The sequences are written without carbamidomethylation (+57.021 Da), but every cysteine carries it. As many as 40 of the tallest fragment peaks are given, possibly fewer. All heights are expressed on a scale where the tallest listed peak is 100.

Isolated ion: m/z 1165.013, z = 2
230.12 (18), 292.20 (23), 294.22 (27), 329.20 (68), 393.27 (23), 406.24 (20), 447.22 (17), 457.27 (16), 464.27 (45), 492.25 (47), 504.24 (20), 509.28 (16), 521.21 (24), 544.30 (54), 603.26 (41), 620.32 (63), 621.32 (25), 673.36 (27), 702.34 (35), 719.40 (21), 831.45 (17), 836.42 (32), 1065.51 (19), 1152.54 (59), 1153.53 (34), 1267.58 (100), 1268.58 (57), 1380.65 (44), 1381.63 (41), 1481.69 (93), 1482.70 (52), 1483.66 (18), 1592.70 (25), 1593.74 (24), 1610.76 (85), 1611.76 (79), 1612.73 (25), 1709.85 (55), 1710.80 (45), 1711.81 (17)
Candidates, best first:
- VDNYQVETLDSNDYESYFK (prob. 99%)
Elemental formula: C103H145N23O39
Calculated mass: 2328.0070 Da
Matched intensity: 84%
Backbone bonds with an ion: 14 of 18
Protein: Uncharacterized protein (Nmar_0478, A9A188)
Position in protein: 135-153
Measured neutral mass: 2328.011 Da
Residues whose order the peaks leave open: V1-N3, N12-D13, F18-K19
Explained peaks: 294.22 -> y2 | 457.27 -> y3 | 544.30 -> y4 | 673.36 -> y5 | 836.42 -> y6 | 1065.51 -> y8 | 1152.54 -> y9 | 1267.58 -> y10 | 1380.65 -> y11 | 1481.69 -> y12 | 1610.76 -> y13 | 1709.85 -> y14 | 329.20 -> b3 | 492.25 -> b4 | 620.32 -> b5 | 719.40 -> b6 | 1592.70 -> y13-H2O | 603.26 -> b5-NH3 | 702.34 -> b6-NH3 | 831.45 -> b7-NH3 | 464.27 -> a4 | 621.32 -> b5 isotope | 1153.53 -> y9 isotope | 1268.58 -> y10 isotope | 1381.63 -> y11 isotope | 1482.70 -> y12 isotope | 1611.76 -> y13 isotope | 1710.80 -> y14 isotope

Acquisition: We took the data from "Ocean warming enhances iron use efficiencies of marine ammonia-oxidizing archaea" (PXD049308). Organism(s): Nitrosopumilus maritimus SCM1. Recorded for this sample: strain: SCM1; material: whole cells; medium: trace metal clean medium with 1 mM ammonia. Enzyme: trypsin. Instrument: Orbitrap Fusion. Fragment tolerance: 0.5 m/z.